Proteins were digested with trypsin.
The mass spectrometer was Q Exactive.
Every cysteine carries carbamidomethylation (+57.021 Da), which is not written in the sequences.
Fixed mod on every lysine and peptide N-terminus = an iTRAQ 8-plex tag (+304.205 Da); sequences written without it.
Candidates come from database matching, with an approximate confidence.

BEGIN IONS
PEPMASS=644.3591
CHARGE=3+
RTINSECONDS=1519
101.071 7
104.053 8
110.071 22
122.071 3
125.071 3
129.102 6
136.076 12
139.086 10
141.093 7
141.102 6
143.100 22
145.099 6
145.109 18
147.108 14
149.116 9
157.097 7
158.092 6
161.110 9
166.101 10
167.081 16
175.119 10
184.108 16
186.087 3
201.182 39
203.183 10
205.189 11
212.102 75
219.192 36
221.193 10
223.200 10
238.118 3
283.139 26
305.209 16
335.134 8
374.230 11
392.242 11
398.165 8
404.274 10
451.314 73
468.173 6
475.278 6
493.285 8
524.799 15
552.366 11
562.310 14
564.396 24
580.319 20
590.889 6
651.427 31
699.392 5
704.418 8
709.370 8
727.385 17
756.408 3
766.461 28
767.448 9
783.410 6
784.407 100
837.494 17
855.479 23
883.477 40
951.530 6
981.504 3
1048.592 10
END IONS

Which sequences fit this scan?
STSFGVPNAN[+0.9840]SIK 0.99

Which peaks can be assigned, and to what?
451.314 y1+; 564.396 y2+; 651.427 y3+; 766.461 y4+; 837.494 y5+; 951.530 y6+; 1048.592 y7+; 524.799 y7++; 392.242 b1+; 493.285 b2+; 580.319 b3+; 727.385 b4+; 784.407 b5+; 883.477 b6+; 475.278 b2-H2O+; 562.310 b3-H2O+; 709.370 b4-H2O+; 699.392 a4+; 756.408 a5+; 855.479 a6+; 129.102 internal-GV-CO; 157.097 internal-GV; 158.092 internal-NA-CO; 184.108 internal-PN-CO; 186.087 internal-NA; 212.102 internal-PN; 283.139 internal-PNA; 398.165 internal-PNAN[+0.9840]; 305.209 cleaved tag

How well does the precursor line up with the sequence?
Theoretical m/z 644.3613; mass error -3.4 ppm.